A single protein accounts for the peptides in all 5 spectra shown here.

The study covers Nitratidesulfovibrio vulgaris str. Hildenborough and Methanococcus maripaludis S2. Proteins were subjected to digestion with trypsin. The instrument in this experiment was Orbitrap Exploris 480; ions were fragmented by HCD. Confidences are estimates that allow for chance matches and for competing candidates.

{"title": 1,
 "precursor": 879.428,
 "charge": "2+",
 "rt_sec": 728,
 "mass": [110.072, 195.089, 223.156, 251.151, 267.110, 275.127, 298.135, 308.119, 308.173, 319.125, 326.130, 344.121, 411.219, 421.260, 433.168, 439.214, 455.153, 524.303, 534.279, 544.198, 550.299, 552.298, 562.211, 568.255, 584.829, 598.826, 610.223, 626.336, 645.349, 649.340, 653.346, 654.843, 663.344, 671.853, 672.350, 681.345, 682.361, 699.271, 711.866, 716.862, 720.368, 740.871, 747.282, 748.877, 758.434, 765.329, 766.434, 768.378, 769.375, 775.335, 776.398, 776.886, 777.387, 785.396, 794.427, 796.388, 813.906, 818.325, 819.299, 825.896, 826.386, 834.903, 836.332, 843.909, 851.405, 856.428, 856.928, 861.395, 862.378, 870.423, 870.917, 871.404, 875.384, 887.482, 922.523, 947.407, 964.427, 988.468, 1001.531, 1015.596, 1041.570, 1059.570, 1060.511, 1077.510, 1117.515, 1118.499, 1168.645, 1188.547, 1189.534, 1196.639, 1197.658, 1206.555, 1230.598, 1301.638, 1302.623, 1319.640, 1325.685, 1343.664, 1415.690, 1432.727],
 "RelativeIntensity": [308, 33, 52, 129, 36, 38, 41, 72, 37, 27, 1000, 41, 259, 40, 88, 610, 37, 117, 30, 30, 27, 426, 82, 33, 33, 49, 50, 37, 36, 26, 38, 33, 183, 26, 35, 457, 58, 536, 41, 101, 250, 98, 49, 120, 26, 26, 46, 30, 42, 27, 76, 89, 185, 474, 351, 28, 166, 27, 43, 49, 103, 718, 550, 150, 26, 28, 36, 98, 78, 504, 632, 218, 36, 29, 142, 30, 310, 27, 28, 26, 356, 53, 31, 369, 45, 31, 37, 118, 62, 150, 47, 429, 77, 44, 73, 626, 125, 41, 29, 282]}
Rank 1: MGHLLELKHHENGGDA [99%]
Peaks accounted for: imm(H) (110.072), internal GH (195.089), internal HL-CO (223.156), internal HL (251.151), internal HE (267.110), internal HH (275.127), a3 (298.135), b3-H2O (308.119), internal GHL (308.173), y4 (319.125), b3 (326.130), internal NGGD (344.121), a4 (411.219), internal GHLL (421.260), y5 (433.168), b4 (439.214), a5 (524.303), y6-H2O (544.198), b5 (552.298), y6 (562.211), b10++ (598.826), a6 (653.346), b11++ (663.344), b6 (681.345), y7 (699.271), y13++ (716.862), b12++ (720.368), b13++ (748.877), a7 (766.434), b14-H2O++ (768.378), y14-NH3++ (776.886), b14++ (777.387), y14++ (785.396), b7 (794.427), y15++ (813.906), y8-H2O (818.325), y8-NH3 (819.299), b15-H2O++ (825.896), b15-NH3++ (826.386), b15++ (834.903), y8 (836.332), precursor-H2O++ (870.423), precursor-NH3++ (870.917), b8 (922.523), y9-NH3 (947.407), y9 (964.427), b9-H2O (1041.570), y10 (1077.510), a10 (1168.645), y11-H2O (1188.547), y11-NH3 (1189.534), b10 (1196.639), y11 (1206.555), y12-H2O (1301.638), y12-NH3 (1302.623), y12 (1319.640), b11 (1325.685), y13-NH3 (1415.690), y13 (1432.727)

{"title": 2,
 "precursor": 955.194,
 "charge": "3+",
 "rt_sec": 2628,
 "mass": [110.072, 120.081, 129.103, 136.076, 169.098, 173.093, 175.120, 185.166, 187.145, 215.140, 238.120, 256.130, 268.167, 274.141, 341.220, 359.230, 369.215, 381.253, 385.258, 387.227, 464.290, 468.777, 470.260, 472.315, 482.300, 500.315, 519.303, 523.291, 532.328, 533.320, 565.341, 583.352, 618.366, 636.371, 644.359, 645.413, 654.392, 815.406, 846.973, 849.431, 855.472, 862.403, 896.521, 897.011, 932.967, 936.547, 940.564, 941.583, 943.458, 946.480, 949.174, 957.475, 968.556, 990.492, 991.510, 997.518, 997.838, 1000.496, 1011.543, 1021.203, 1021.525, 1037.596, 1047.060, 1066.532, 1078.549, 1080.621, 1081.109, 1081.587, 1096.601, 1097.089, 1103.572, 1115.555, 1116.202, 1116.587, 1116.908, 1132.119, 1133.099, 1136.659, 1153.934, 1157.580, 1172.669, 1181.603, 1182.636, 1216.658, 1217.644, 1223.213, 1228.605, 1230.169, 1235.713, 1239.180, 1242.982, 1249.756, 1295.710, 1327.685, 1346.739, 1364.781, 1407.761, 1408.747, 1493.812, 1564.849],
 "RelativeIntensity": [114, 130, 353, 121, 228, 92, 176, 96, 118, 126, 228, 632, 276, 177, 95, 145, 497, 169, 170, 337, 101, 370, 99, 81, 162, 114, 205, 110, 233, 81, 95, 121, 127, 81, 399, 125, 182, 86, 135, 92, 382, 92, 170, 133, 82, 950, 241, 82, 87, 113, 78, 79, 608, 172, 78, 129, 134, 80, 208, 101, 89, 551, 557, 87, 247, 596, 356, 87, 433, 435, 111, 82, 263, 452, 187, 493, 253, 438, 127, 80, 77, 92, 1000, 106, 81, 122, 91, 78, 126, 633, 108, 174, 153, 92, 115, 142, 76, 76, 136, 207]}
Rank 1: ATTILTAVADDVKAEDIVTPGHIFPLR [99%]
Peaks accounted for: imm(H) (110.072), imm(F) (120.081), b2 (173.093), y1 (175.120), internal TI-CO (187.145), internal TI (215.140), b3-H2O (256.130), b3 (274.141), a4 (359.230), b4-H2O (369.215), y3 (385.258), b4 (387.227), y8++ (468.777), a5 (472.315), b5-H2O (482.300), b5 (500.315), y9++ (519.303), y4 (532.328), b6-H2O (583.352), y5 (645.413), b7-H2O (654.392), y15++ (846.973), y16++ (896.521), y8 (936.547), y18++ (1011.543), y9 (1037.596), y19++ (1047.060), y20++ (1096.601), y21++ (1132.119), y10 (1136.659), y22++ (1182.636), y23-H2O++ (1230.169), y23++ (1239.180), y11 (1249.756), y24++ (1295.710), y12 (1364.781), y13 (1493.812), y14 (1564.849)

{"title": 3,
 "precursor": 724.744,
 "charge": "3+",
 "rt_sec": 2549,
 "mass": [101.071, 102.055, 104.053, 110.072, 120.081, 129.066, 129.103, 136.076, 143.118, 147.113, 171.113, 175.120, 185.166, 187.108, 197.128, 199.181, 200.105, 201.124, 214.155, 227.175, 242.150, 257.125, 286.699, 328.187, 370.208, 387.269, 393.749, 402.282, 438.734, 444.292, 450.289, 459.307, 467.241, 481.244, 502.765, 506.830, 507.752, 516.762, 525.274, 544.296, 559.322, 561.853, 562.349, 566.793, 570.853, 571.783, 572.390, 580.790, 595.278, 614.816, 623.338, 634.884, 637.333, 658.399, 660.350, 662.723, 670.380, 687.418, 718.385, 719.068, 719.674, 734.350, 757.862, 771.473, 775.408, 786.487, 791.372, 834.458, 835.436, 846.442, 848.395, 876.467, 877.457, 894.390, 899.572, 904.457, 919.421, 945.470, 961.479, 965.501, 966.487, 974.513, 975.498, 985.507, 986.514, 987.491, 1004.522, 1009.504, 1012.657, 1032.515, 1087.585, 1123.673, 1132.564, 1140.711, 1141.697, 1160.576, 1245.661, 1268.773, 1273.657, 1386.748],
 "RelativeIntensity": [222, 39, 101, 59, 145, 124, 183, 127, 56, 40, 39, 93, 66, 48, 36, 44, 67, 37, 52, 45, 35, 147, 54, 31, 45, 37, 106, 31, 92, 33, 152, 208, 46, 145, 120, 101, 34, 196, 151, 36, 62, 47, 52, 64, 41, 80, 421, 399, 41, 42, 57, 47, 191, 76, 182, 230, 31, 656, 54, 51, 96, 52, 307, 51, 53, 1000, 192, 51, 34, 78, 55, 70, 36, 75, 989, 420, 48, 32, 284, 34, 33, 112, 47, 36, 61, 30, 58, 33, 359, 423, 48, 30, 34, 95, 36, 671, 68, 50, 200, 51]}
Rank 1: ADLRDYGIGAQILVDLGVRK [99%]
Peaks accounted for: imm(Q) (101.071), internal GA (129.066), y1-H2O (129.103), imm(Y) (136.076), internal GI-CO (143.118), y1 (147.113), internal GI (171.113), internal IL-CO (199.181), internal AQ (200.105), internal QI-CO (214.155), internal IL (227.175), internal QI (242.150), internal GAQ (257.125), y5++ (286.699), internal LVD (328.187), internal IGAQ (370.208), y7++ (393.749), y3 (402.282), y8++ (450.289), y4 (459.307), b9++ (481.244), y9++ (506.830), b10-H2O++ (507.752), b10++ (516.762), y10-H2O++ (561.853), y10-NH3++ (562.349), b11-H2O++ (571.783), y5 (572.390), b11++ (580.790), y12++ (634.884), b12++ (637.333), y18+++ (662.723), y6 (687.418), precursor-NH3+++ (719.068), b6 (734.350), y7 (786.487), b7 (791.372), a8 (876.467), b17-NH3++ (877.457), y8 (899.572), b8 (904.457), b9 (961.479), a10 (1004.522), y9 (1012.657), b10 (1032.515), y10 (1140.711), b11 (1160.576), a12 (1245.661), y12 (1268.773), b12 (1273.657), b13 (1386.748)

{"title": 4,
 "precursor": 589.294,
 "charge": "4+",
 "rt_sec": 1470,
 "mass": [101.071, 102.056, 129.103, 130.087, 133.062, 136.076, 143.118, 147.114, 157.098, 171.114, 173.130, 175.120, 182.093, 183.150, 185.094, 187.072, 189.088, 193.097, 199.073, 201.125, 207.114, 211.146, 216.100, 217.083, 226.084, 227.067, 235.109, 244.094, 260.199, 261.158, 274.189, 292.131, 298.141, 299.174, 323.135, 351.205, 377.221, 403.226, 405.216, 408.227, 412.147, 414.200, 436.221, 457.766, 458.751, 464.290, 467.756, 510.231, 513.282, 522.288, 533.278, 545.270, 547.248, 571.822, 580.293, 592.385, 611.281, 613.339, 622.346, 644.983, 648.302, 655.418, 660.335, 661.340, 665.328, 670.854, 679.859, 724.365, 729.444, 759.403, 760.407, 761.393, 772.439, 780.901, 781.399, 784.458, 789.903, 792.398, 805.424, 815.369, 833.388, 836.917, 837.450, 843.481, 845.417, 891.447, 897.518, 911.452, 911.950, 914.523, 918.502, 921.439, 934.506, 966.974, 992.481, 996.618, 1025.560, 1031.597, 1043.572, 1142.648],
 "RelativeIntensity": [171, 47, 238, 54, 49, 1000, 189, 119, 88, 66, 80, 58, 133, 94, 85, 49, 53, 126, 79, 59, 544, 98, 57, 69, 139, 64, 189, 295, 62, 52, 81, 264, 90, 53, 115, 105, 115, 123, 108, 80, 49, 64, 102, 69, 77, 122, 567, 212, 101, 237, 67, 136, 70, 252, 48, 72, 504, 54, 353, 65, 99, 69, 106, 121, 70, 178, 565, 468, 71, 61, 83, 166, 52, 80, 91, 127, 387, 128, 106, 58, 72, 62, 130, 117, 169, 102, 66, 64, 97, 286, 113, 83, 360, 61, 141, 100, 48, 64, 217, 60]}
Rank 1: AYGLQDQGYDTVEANHKLGFK [99%]
Peaks accounted for: imm(Q) (101.071), imm(E) (102.056), y1-H2O (129.103), y1-NH3 (130.087), imm(Y) (136.076), internal GL-CO (143.118), y1 (147.114), internal GL (171.114), internal TV-CO (173.130), internal DT-CO (189.088), internal DT-H2O (199.073), internal TV (201.125), a2 (207.114), internal QD-CO (216.100), internal DT (217.083), b2 (235.109), internal QD (244.094), b3 (292.131), internal GLQ (299.174), y3 (351.205), a4 (377.221), b4 (405.216), internal GLQD (414.200), y8++ (457.766), y4 (464.290), y9-H2O++ (513.282), y9++ (522.288), b5 (533.278), y10++ (571.822), y5 (592.385), y11-H2O++ (613.339), y11++ (622.346), b6 (648.302), y12-H2O++ (670.854), y12++ (679.859), y6 (729.444), y13++ (761.393), y14-H2O++ (780.901), y14-H2O++ isotope (781.399), y14++ (789.903), b8-H2O (815.369), b8 (833.388), y7 (843.481), y15-NH3++ (845.417), y16++ (911.452), y16++ isotope (911.950), y8 (914.523), y9-H2O (1025.560), y9 (1043.572), y10 (1142.648)

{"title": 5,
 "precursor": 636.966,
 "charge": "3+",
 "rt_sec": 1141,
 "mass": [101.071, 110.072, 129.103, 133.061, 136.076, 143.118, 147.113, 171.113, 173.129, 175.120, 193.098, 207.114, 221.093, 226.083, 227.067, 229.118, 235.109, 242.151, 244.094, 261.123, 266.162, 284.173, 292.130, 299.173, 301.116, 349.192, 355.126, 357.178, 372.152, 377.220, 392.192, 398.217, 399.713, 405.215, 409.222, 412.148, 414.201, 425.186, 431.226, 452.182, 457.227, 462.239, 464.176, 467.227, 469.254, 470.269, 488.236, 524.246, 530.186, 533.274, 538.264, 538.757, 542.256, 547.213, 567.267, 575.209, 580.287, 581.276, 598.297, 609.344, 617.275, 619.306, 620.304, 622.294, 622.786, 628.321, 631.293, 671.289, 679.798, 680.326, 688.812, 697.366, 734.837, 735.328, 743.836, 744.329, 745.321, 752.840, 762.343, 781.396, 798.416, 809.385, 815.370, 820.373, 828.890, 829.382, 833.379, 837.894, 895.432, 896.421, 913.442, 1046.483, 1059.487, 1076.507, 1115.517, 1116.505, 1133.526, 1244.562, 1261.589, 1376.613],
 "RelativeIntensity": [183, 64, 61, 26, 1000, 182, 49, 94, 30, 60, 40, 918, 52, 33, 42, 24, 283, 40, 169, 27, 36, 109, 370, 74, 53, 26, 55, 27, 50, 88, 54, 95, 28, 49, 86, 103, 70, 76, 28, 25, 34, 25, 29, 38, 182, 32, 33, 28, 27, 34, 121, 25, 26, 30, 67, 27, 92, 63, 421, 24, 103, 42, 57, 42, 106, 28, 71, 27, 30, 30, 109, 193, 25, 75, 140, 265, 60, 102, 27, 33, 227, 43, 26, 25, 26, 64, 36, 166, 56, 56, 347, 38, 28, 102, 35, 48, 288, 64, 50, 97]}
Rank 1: AYGLQDQGYDTVEANHK [99%]
Peaks accounted for: imm(Q) (101.071), imm(H) (110.072), y1-H2O (129.103), imm(Y) (136.076), internal GL-CO (143.118), y1 (147.113), internal GL (171.113), internal YG-CO (193.098), a2 (207.114), internal YG (221.093), internal VE (229.118), b2 (235.109), internal LQ (242.151), internal QD (244.094), y2-H2O (266.162), y2 (284.173), b3 (292.130), internal GLQ (299.173), internal DQG (301.116), internal LQD (357.178), internal QDQ (372.152), a4 (377.220), y3 (398.217), y7++ (399.713), b4 (405.215), internal GLQD (414.201), y8++ (457.227), internal YGLQ (462.239), y4 (469.254), b5 (533.274), y9++ (538.757), y10++ (567.267), y5-H2O (580.287), y5-NH3 (581.276), y5 (598.297), y11-H2O++ (622.294), y11-NH3++ (622.786), y11++ (631.293), y12++ (688.812), y6 (697.366), y13-H2O++ (743.836), y13-NH3++ (744.329), y13++ (752.840), y7 (798.416), y14++ (809.385), b8-H2O (815.370), y15-H2O++ (828.890), y15-NH3++ (829.382), b8 (833.379), y15++ (837.894), y8-H2O (895.432), y8-NH3 (896.421), y8 (913.442), y9-NH3 (1059.487), y9 (1076.507), y10-H2O (1115.517), y10-NH3 (1116.505), y10 (1133.526), y11-NH3 (1244.562), y11 (1261.589), y12 (1376.613)

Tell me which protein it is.
Riboflavin biosynthesis protein RibBA (ribAB, Q72CT4, Nitratidesulfovibrio vulgaris).

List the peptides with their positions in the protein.
ATTILTAVADDVKAEDIVTPGHIFPLR (105-131), AYGLQDQGYDTVEANHK (308-324), AYGLQDQGYDTVEANHKLGFK (308-328), ADLRDYGIGAQILVDLGVRK (329-348), MGHLLELKHHENGGDA (394-409).

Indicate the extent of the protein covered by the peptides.
That is 84 of 409 residues, so 21%.